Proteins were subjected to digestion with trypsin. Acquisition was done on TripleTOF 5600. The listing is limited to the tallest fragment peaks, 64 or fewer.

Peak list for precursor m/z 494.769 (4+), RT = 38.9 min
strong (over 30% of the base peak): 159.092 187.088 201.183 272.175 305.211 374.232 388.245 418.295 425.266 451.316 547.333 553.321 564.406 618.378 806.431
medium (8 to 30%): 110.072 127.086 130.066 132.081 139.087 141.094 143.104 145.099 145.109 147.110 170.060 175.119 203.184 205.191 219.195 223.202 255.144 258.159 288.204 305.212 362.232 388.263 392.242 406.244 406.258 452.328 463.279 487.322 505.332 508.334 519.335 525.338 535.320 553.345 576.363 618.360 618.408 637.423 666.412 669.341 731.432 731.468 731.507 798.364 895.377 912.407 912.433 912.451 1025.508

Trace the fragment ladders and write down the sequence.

Converting the precursor at m/z 494.769 (4+) to neutral mass gives 1975.047 Da.

y ladder, starting at 19.018 for water plus a proton, read from the C-terminus:
y1 175.119: +156.101 = R
y2 288.204: +113.085 = L/I
y3 425.266: +137.062 = H
y5 669.341: +244.075 = a mass that would fit D + E, or M(+15.99) + P
y6 798.364: +129.023 = E
y7 912.407: +114.043 = N
y8 1025.508: +113.101 = L/I
End of the y ladder to MH+: 950.55 = a gap (residues unknown)

b series, read from the N-terminus, beginning at a proton (1.007):
b1 406.258: +405.251 = T with the terminal +304.21
b2 553.321: +147.063 = F
b3 666.412: +113.091 = L/I

Between the cleavages of b 666.412 and y 1025.508, by the precursor mass: 285.14 = a mass that would fit E + R, or V + W

The steps fix [iTRAQ8plex]-TFL<gap 285.14>LNE<gap 244.075>HLR, where a mass stands for residues that they leave open. L = Leu or Ile.

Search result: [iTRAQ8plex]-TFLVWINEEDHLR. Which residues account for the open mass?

VW accounts for the 285.14 gap (calc. 285.148).
ED accounts for the 244.075 gap (calc. 244.070).
Its calculated mass is 1975.047 Da, and the precursor gives 1975.047.

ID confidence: almost certain, 99%
Annotated peaks: 175.12 -> y1; 288.20 -> y2; 425.27 -> y3; 669.34 -> y5; 798.36 -> y6; 912.41 -> y7; 1025.51 -> y8; 406.26 -> b1; 553.32 -> b2; 666.41 -> b3; 895.38 -> y7-NH3; 535.32 -> b2-H2O; 525.34 -> a2; 110.07 -> immonium H; 159.09 -> immonium W; 305.21 -> intact tag